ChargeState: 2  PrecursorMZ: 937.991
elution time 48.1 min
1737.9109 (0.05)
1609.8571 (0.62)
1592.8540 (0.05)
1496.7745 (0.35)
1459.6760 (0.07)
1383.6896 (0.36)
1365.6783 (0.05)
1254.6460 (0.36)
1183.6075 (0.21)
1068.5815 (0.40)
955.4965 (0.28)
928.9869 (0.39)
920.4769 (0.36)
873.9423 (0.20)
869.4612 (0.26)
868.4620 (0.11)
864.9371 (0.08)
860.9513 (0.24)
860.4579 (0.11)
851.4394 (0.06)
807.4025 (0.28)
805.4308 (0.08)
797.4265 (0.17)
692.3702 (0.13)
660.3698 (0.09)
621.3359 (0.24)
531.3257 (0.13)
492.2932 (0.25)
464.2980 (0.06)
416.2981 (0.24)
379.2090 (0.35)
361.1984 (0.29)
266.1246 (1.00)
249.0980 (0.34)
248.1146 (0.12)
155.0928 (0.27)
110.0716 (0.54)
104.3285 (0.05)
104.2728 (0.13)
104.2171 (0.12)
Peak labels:
y3 +RLK: 416.2981
y4 +D: 531.3257
y5 +E: 660.3698
y6 +H: 797.4265
y7 +A: 868.4620
y8 +S: 955.4965
y9 +I: 1068.5815
y10 +D: 1183.6075
y11 +A: 1254.6460
y12 +E: 1383.6896
y13 +L: 1496.7745
y14 +L: 1609.8571
y14++: 805.4308
y15 +Q: 1737.9109
y15++: 869.4612
b2 +HQ: 266.1246
b3 +L: 379.2090
b4 +L: 492.2932
b5 +E: 621.3359
b6 +A: 692.3702
b7 +D: 807.4025
b8 +I: 920.4769
b13: 1459.6760
b15++ +RL: 864.9371
y7-NH3: 851.4394
y12-H2O: 1365.6783
y15-H2O++: 860.4579
y15-NH3++: 860.9513
b2-H2O: 248.1146
b2-NH3: 249.0980
b3-H2O: 361.1984
a4: 464.2980
precursor-H2O++: 928.9869
Imm-H: 110.0716
First choice: HQLLEADISAHEDRLK (prob. 0.99)
Modifications: none
Calculated mass: 1873.9646 Da
Backbone bonds with an ion: 14 of 15
From protein: Spectrin alpha chain, non-erythrocytic 1 (Sptan1, P16546)
Position in protein: 1700-1715
Taxon: Mus musculus
Neutral mass: 1873.967 Da
Residues whose order the peaks leave open: R14-L15

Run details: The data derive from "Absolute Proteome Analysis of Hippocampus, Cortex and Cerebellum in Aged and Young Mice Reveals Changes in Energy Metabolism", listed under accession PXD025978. Taxonomy: Mus musculus. Sample conditions: strain: C57BL/10J; extract: SDS lysate, MED FASP LysC and trypsin digest. Proteolytic enzyme: trypsin. Spectra were acquired by HCD fragmentation; the instrument was Q Exactive HF.